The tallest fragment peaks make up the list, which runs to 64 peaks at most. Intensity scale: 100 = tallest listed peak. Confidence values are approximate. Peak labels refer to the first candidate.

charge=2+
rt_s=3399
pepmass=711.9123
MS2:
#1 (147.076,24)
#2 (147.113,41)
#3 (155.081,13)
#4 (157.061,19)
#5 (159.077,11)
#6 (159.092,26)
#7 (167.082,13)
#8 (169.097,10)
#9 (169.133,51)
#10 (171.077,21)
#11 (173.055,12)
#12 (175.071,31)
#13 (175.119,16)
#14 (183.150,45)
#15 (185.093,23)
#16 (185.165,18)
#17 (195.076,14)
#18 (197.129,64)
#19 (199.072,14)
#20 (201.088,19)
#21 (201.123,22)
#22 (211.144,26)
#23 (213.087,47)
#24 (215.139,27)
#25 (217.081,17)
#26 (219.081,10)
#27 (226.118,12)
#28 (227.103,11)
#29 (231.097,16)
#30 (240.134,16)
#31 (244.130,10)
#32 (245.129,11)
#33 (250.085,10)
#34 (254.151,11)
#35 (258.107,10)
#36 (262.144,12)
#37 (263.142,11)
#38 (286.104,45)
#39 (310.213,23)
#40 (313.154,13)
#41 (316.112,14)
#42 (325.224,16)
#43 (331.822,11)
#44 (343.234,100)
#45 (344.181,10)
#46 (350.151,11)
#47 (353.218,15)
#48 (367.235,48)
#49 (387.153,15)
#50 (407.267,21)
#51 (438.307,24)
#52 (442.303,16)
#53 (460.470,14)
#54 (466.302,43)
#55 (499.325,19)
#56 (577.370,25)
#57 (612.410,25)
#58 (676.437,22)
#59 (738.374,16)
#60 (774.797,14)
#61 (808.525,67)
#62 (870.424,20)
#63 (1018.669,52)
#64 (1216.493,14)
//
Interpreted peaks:
| m/z | ion |
|---|---|
| 147.113 | y1 +K |
| 343.234 | y3 +PV |
| 442.303 | y4 +V |
| 499.325 | y5 +G |
| 612.410 | y6 +I |
| 808.525 | y8 +PV |
| 1018.669 | y10 +PL |
| 175.071 | b2 +SS |
| 325.224 | y3-H2O |
| 157.061 | b2-H2O |
| 286.104 | b3-H2O |
| 387.153 | b4-H2O |
| 147.076 | a2 |
| 254.151 | internal-GVP |
| 310.213 | internal-LPV |
| 353.218 | internal-GVPV |
| 367.235 | internal-PVIG |
| 407.267 | internal-PLPV |
| 466.302 | internal-PVIGV |
| 577.370 | internal-PLPVIG |
Putative IDs:
#1 SSETPLPVIGVPVK 0.99
Mods: none
Molecular formula: C65H111N15O20
Bonds covered: 8 of 13
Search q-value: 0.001
From protein: Phosphoribosylaminoimidazole carboxylase (MMYC01_205814, A0A175VZ02)
Residues: 522-535
Species: Madurella mycetomatis
Observed mass: 1421.810 Da

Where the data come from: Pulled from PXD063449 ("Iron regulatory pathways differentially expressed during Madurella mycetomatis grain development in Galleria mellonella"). organism=Madurella mycetomatis. Experimental condition: strain: MM55; material: mycelia; treatment: iron limitation; time: 7 days; medium: iron-deplete yeast nitrogen base with glucose and glutamine, pH 6.5; extract: SDS lysate, FASP tryptic digest. Enzyme: trypsin. Instrument = Q Exactive; fragmentation = HCD.